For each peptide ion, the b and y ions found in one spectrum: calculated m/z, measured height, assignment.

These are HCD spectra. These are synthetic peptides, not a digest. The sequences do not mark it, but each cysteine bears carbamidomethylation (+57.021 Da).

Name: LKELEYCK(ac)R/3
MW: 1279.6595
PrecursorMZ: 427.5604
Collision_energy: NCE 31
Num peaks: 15
175.119 18 y1
242.186 8 b2
253.131 6 y3^2
307.181 2 b5^2
334.663 9 y4^2
345.224 39 y2
371.229 14 b3
484.313 5 b4
505.255 100 y3
584.295 8 y8^2
613.356 6 b5
668.318 52 y4
797.361 8 y5
910.445 7 y6
1039.488 5 y7

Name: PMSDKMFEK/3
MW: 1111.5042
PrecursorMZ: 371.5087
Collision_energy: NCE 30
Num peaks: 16
147.113 100 y1
229.101 31 b2
276.155 36 y2
277.636 3 y4^2
316.133 17 b3
341.683 4 y5^2
399.197 10 y6^2
423.224 75 y3
431.159 30 b4
442.713 31 y7^2
508.233 18 y8^2
554.264 55 y4
559.254 12 b5
682.359 20 y5
797.386 15 y6
884.418 43 y7

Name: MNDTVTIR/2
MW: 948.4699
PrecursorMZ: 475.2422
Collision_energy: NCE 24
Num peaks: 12
175.119 14 y1
246.091 55 b2
288.203 9 y2
361.118 23 b3
389.251 65 y3
409.722 7 y7^2
462.165 10 b4
488.319 62 y4
561.234 2 b5
589.367 48 y5
704.394 100 y6
818.437 74 y7

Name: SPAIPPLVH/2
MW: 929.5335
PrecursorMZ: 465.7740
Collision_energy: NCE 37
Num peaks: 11
156.077 62 y1
185.092 59 b2
255.145 19 y2
256.129 96 b3
281.671 6 y5^2
368.229 4 y3
369.213 4 b4
465.282 25 y4
562.335 100 y5
675.419 3 y6
746.456 2 y7

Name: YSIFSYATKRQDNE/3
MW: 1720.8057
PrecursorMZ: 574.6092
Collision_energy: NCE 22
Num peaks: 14
148.060 8 y1
251.103 26 b2
262.103 1 y2
364.187 3 b3
481.239 3 y8^2
511.255 1 b4
562.770 8 y9^2
606.286 25 y10^2
609.319 8 b10^2
679.820 75 y11^2
730.862 3 b12^2
736.362 100 y12^2
779.878 68 y13^2
787.884 4 b13^2

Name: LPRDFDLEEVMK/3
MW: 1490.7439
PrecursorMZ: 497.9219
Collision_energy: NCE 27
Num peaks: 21
147.113 8 y1
211.144 6 b2
241.640 2 b4^2
278.153 13 y2
372.687 19 b6^2
374.699 5 y6^2
377.222 6 y3
429.229 2 b7^2
482.272 3 b4
493.751 2 b8^2
506.264 18 y4
558.272 3 b9^2
629.341 3 b5
635.307 34 y5
641.311 5 y10^2
689.837 100 y11^2
744.367 38 b6
748.391 11 y6
857.452 8 b7
863.418 4 y7
986.494 2 b8

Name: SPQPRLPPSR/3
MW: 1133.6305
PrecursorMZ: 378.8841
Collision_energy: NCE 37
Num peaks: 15
175.119 57 y1
185.092 10 b2
228.632 5 y4^2
262.151 3 y2
283.656 1 b5^2
359.204 29 y3
363.224 8 y6^2
411.751 100 y7^2
437.251 2 b8^2
456.257 59 y4
475.780 30 y8^2
524.307 18 y9^2
566.305 4 b5
569.341 23 y5
776.441 3 b7

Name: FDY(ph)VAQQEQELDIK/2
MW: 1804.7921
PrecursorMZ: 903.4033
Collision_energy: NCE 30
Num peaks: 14
147.113 21 y1
260.197 27 y2
263.103 21 b2
375.224 10 y3
488.308 8 y4
506.132 100 b3
605.201 23 b4
617.350 7 y5
676.238 6 b5
874.452 18 y7
1002.510 23 y8
1130.569 25 y9
1201.606 43 y10
1300.674 8 y11

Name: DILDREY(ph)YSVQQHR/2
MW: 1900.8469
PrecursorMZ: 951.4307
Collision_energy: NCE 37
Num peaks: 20
175.119 100 y1
229.118 27 b2
312.178 27 y2
440.236 24 y3
568.295 37 y4
613.330 15 b5
667.363 10 y5
723.320 71 y10^2
742.373 8 b6
754.395 30 y6
780.833 15 y11^2
837.375 13 y12^2
893.917 71 y13^2
917.459 27 y7
985.403 9 b7
1160.488 15 y8
1289.531 16 y9
1445.632 6 y10
1462.625 9 b11
1590.684 7 b12

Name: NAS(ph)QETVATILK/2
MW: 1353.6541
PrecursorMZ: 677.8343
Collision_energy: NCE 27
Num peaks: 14
147.113 43 y1
186.087 47 b2
260.197 45 y2
353.086 15 b3
373.281 21 y3
474.329 35 y4
501.795 11 y9^2
545.366 71 y5
610.187 9 b5
644.434 36 y6
745.482 100 y7
874.524 77 y8
1002.583 95 y9
1169.581 55 y10

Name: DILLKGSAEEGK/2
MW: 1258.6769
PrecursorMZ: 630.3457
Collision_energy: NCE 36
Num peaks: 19
147.113 10 y1
204.134 37 y2
229.118 100 b2
333.177 15 y3
342.202 58 b3
403.206 15 y8^2
455.286 4 b4
459.748 7 y9^2
462.219 8 y4
516.290 10 y10^2
533.257 9 y5
572.832 2 y11^2
620.289 10 y6
640.403 2 b6
677.310 85 y7
727.435 2 b7
805.405 65 y8
918.489 35 y9
1031.573 14 y10

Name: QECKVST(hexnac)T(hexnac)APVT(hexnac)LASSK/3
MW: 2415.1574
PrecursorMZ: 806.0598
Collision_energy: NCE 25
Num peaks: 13
234.145 9 y2
258.108 8 b2
321.177 39 y3
392.214 47 y4
418.139 27 b3
503.277 13 y8^2
505.298 11 y5
546.234 38 b4
645.302 100 b5
732.334 52 b6
809.425 12 y6
886.438 37 y12^2
1076.583 67 y9

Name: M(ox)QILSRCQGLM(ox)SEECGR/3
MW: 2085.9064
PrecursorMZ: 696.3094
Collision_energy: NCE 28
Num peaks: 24
175.119 6 y1
276.101 36 b2
389.185 32 b3
392.171 6 y3
442.665 4 y7^2
502.269 2 b4
517.250 4 b8^2
521.214 10 y4
545.760 8 b9^2
602.302 4 b10^2
650.256 8 y5
675.820 4 b11^2
737.288 24 y6
749.813 6 y12^2
793.329 46 y13^2
849.871 100 y14^2
884.324 18 y7
905.433 2 b7
906.414 80 y15^2
970.443 14 y16^2
1033.492 2 b8
1054.429 6 y9
1090.513 4 b9
1203.597 2 b10

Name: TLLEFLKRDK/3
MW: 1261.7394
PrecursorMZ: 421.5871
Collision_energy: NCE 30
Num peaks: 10
147.113 25 y1
215.139 48 b2
403.748 13 y6^2
468.269 23 y7^2
524.811 100 y8^2
546.336 8 y4
581.353 15 y9^2
659.420 12 y5
806.488 39 y6
935.531 22 y7